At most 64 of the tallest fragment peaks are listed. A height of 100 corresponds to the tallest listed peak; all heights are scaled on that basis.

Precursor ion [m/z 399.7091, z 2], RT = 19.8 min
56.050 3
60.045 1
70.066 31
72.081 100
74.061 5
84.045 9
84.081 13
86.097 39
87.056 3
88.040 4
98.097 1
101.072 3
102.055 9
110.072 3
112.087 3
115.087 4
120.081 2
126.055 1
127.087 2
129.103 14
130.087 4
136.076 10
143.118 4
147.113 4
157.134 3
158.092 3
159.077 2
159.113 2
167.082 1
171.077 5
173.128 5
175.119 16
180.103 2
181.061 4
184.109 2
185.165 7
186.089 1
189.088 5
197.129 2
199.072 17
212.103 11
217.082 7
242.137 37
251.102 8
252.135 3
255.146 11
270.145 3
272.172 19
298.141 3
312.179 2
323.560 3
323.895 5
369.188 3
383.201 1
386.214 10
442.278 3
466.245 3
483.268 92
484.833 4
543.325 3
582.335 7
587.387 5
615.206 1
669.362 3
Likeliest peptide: ESVPNPR
P(correct): 99%
Share of listed intensity explained: 68%
Backbone bonds with an ion: 6 of 6
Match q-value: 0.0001
Observed mass: 797.404 Da
Marked peaks: 175.119 = y1, 272.172 = y2, 386.214 = y3, 483.268 = y4, 242.137 = y4^2, 582.335 = y5, 669.362 = y6, 217.082 = b2, 158.092 = y1-NH3, 255.146 = y2-NH3, 369.188 = y3-NH3, 466.245 = y4-NH3, 199.072 = b2-H2O, 298.141 = b3-H2O, 102.055 = a1, 189.088 = a2, 184.109 = int. PN-CO, 197.129 = int. VP, 212.103 = int. PN, 60.045 = S immonium, 70.066 = P immonium, 72.081 = V immonium, 84.045 = E-H2O immonium, 87.056 = N immonium, 112.087 = R-NH3 immonium

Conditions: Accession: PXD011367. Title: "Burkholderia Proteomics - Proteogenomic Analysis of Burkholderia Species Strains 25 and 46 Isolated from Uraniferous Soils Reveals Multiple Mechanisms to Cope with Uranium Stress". Sample source (organism): Burkholderia sp. H5.7(2011). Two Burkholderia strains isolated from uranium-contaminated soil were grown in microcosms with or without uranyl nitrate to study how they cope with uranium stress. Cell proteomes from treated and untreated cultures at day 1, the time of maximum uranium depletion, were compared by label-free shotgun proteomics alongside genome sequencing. The protein sample was treated with trypsin for digestion. The instrument in this experiment was Q Exactive.